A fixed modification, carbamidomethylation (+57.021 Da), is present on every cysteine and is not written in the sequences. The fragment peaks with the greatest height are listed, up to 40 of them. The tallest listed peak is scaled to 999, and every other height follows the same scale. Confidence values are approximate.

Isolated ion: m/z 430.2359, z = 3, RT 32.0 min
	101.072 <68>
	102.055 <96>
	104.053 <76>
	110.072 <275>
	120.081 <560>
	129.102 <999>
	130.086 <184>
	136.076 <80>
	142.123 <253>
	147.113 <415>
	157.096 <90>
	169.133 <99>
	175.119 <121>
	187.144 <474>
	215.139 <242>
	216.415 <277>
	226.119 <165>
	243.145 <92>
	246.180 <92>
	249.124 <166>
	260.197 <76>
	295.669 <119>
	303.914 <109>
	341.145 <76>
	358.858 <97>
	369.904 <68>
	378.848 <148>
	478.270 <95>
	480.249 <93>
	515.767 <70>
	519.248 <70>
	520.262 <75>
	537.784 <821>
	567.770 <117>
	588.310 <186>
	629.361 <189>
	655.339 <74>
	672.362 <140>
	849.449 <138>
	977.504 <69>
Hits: {"ITPQDKQTMVK": "99%"}
Chemical formula: C55H97N15O18S; Monoisotopic mass: 1287.6857 Da; Precursor mass error: +0.2 ppm; Bond coverage: 7 of 10; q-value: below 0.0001; From protein: Sorting nexin-9 (Snx9, Q91VH2)
Assignments: {"y1-H2O": 129.10, "y9 2+": 537.78, "a2": 187.14, "y1": 147.11, "b2": 215.14, "y10 2+": 588.31, "y1-NH3": 130.09, "y7": 849.45, "y9 3+": 358.86, "y4": 478.27, "y8-H2O 2+": 480.25, "y2": 246.18, "immonium M": 104.05, "int. PQD": 341.15, "y8": 977.50, "immonium Q": 101.07}

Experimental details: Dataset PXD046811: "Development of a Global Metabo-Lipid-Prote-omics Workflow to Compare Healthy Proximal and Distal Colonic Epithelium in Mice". The sample was obtained from Mus musculus. Conditions of this sample: genotype: wild type; health: healthy. The peptides come from proteins digested with trypsin. The measurements used Q Exactive HF-X as the mass spectrometer and HCD for fragmentation.